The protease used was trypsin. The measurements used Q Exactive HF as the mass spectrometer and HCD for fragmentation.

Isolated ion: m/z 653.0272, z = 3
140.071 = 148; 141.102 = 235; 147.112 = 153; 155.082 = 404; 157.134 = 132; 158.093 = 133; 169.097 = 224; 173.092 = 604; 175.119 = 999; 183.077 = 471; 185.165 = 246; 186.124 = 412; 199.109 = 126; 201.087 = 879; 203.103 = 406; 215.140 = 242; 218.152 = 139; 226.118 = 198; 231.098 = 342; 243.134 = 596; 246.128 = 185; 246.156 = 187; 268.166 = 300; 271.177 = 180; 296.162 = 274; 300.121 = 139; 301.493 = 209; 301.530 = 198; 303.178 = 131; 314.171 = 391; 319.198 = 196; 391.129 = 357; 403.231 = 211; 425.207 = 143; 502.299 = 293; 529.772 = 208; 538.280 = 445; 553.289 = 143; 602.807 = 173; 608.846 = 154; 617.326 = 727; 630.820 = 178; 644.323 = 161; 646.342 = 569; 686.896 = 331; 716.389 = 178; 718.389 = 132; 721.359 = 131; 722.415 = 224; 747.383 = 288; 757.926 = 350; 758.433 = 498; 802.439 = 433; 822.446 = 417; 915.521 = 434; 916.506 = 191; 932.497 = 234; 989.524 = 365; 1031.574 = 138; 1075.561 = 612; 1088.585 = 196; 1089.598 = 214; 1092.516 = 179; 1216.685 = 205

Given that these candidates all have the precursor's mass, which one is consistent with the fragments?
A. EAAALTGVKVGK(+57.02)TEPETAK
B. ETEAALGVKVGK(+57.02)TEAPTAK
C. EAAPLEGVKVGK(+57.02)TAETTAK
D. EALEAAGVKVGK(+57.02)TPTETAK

Answer: D

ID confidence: 85%
Peaks accounted for: 147.112 y1 | 173.092 a2 | 183.077 b2-H2O | 201.087 b2 | 218.152 y2 | 296.162 b3-H2O | 314.171 b3 | 319.198 y3 | 425.207 b4-H2O | 608.846 y11²⁺ | 646.342 y6 | 686.896 y13²⁺ | 722.415 y14²⁺ | 747.383 y7 | 757.926 y15²⁺ | 758.433 y15²⁺ iso1 | 822.446 y16²⁺ | 932.497 y8 | 989.524 y9 | 1088.585 y10 | 1089.598 y10 iso1 | 1216.685 y11